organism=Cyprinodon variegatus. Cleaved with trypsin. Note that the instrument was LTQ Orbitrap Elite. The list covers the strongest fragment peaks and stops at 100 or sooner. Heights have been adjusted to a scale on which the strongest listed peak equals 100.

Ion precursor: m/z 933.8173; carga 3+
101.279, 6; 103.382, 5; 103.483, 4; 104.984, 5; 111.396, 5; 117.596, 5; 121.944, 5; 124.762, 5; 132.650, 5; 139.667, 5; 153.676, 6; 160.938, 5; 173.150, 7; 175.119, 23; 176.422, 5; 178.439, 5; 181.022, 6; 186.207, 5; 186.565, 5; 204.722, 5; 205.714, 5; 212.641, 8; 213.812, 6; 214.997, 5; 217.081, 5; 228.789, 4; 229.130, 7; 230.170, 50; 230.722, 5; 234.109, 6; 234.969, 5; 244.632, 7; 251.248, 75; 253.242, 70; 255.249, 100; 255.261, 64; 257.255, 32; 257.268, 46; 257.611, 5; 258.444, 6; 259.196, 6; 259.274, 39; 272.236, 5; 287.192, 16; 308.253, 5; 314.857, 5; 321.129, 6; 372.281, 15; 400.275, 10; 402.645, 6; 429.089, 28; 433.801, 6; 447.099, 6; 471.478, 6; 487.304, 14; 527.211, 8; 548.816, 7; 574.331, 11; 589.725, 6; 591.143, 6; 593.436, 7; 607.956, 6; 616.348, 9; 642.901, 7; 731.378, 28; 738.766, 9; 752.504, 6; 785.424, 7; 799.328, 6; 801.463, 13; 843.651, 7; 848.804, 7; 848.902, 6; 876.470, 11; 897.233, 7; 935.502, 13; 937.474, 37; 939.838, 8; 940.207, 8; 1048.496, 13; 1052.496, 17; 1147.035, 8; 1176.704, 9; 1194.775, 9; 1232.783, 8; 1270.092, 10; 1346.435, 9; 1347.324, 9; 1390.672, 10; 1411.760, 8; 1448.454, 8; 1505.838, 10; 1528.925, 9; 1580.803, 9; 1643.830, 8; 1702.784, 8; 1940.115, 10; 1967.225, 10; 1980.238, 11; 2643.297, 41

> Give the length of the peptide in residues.
Length: 22 residues.

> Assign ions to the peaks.
175.119 [y1], 229.130 [y2-17], 230.170 [tag ion], 259.196 [a1], 287.192 [b1], 372.281 [a2], 400.275 [b2], 487.304 [b3], 574.331 [y6], 616.348 [b4], 731.378 [b5], 876.470 [y14^2], 937.474 [y9], 1048.496 [b8], 1052.496 [y10], 1390.672 [b11], 1505.838 [y12-17]

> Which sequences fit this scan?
{"[TMT6plex]-GLSEDTTDQTLK[TMT6plex]DSFESAVAAR": "99%"}

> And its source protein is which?
Nucleolin (A0A3Q2CX89), residues 545 to 566.